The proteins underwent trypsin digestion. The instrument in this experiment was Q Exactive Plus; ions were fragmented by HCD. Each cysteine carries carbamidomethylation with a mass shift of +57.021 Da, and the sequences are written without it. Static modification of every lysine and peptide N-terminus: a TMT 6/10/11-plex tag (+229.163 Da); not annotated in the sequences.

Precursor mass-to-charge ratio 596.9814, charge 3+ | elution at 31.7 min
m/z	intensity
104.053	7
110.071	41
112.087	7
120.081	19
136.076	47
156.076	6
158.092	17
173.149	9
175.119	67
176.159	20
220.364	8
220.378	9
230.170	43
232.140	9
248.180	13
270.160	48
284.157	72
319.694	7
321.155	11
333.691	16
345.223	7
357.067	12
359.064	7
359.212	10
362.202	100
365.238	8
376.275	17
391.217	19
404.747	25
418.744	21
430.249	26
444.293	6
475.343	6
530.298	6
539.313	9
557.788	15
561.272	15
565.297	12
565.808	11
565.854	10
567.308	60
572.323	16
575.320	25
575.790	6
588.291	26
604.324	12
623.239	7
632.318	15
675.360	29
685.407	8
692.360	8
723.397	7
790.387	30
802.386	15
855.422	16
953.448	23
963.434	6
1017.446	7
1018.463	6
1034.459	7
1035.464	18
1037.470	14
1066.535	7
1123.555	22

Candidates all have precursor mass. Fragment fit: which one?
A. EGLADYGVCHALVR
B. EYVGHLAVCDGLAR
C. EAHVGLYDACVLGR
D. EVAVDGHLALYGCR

Candidate C, EAHVGLYDACVLGR.

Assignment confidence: confident
Marked peaks: 175.12: y1+; 232.14: y2+; 345.22: y3+; 444.29: y4+; 604.32: y5+; 675.36: y6+; 790.39: y7+; 953.45: y8+; 1066.54: y9+; 1123.56: y10+; 359.21: b1+; 430.25: b2+; 567.31: b3+; 284.16: b3++; 333.69: b4++; 723.40: b5+; 362.20: b5++; 418.74: b6++; 557.79: b8++; 158.09: y1-NH3+; 539.31: a3+; 110.07: immonium H; 112.09: immonium R-NH3; 136.08: immonium Y; 230.17: intact tag